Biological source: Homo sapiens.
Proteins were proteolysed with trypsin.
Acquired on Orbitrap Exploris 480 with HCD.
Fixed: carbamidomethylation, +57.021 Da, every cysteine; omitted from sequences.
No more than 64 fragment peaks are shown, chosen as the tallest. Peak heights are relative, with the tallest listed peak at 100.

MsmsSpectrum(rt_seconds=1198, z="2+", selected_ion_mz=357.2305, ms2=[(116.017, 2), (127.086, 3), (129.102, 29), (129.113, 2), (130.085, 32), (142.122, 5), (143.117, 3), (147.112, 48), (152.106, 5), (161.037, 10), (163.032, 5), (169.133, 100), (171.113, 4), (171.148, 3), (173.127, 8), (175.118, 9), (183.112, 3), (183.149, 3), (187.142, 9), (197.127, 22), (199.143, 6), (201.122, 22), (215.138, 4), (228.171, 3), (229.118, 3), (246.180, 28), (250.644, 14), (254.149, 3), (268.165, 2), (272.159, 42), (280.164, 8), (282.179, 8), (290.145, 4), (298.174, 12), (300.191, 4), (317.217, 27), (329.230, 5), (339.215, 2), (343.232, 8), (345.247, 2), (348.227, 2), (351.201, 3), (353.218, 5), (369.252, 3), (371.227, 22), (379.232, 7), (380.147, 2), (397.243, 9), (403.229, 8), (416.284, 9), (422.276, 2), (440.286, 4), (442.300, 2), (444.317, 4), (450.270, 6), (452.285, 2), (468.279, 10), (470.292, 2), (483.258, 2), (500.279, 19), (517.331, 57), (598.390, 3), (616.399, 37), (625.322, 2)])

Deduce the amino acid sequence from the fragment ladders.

Taking the precursor at m/z 357.2305 with its charge of 2+, we get a neutral mass of 712.446 Da.

y ions: C-terminus first, starting mass water plus a proton (19.018):
y1 147.112: +128.094 = K
y2 246.180: +99.068 = V
y3 317.217: +71.037 = A
y4 416.284: +99.067 = V
y5 517.331: +101.047 = T
y6 616.399: +99.068 = V
Whole peptide (MH+) minus the last y ion: 97.05 = P

b series (read from the N-terminus; start 1.007, a proton):
b2 197.127: +196.120 = perhaps P + V (order unknown)
b3 298.174: +101.047 = T
b4 397.243: +99.069 = V
b5 468.279: +71.036 = A
Subtracting water and the last b ion from MH+: 227.16 = perhaps K + V (order unknown)

Answer: the peptide is PVTVAVK, with calculated mass 712.448 Da.

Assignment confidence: 99%
Peaks accounted for: 129.102 (y1-H2O), 130.085 (y1-NH3), 143.117 (int(VA-CO)), 147.112 (y1), 169.133 (a2), 171.113 (int(VA)), 173.127 (int(VT-CO)), 183.112 (int(VT-H2O)), 197.127 (b2), 201.122 (int(VT)), 228.171 (y2-H2O), 246.180 (y2), 254.149 (int(TVA-H2O)), 272.159 (int(TVA)), 280.164 (b3-H2O), 298.174 (b3), 300.191 (y3-NH3), 317.217 (y3), 348.227 (precursor-H2O^2+), 371.227 (int(VTVA)), 379.232 (b4-H2O), 397.243 (b4), 416.284 (y4), 440.286 (a5), 450.270 (b5-H2O), 468.279 (b5), 517.331 (y5), 598.390 (y6-H2O), 616.399 (y6)